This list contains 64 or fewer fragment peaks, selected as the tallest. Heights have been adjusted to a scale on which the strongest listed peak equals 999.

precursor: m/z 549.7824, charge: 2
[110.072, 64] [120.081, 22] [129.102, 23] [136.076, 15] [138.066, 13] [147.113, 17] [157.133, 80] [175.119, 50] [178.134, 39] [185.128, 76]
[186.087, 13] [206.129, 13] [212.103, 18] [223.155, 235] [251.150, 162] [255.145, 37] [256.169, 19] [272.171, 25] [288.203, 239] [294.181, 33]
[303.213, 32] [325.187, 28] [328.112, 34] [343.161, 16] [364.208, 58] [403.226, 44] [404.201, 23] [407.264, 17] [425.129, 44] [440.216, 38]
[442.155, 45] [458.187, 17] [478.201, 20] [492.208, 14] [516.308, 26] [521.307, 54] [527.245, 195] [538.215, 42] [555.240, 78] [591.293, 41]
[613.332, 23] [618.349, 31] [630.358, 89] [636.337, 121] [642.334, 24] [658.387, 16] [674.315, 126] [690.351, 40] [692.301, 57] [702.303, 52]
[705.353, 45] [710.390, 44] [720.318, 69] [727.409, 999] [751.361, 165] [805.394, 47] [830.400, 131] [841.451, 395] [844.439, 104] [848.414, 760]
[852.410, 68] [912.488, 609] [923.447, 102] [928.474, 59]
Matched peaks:
147.11	y1 +K
294.18	y2 +F
407.26	y3 +L
521.31	y4 +N
636.34	y5 +D
751.36	y6 +N[Deamidated]
848.41	y7 +P
251.15	b2 +HL
692.30	b6
129.10	y1-H2O
830.40	y7-H2O
223.16	a2
328.11	int PN[Deamidated]D
343.16	int DNL
442.16	int PN[Deamidated]DN
458.19	int N[Deamidated]DNL
555.24	int PN[Deamidated]DNL
110.07	imm H
120.08	imm F
Potential peptides: {"HLPN[Deamidated]DNLFK": 0.99}
PTMs: deamidation on N4
Theoretical neutral mass: 1097.5506 Da
Intensity explained: 33%
Measured neutral mass: 1097.550 Da
Residues the ladder does not order: H1-L2

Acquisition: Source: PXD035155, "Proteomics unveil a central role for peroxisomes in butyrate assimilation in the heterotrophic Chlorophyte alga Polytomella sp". The sample analysed here came from Polytomella sp. SAG 198.80. Sample conditions: strain: SAG 198.80; material: cells; medium: HAP medium with acetate (1 gC/L); time: exponential growth phase. Proteins were proteolysed with trypsin. MS used: Q Exactive HF.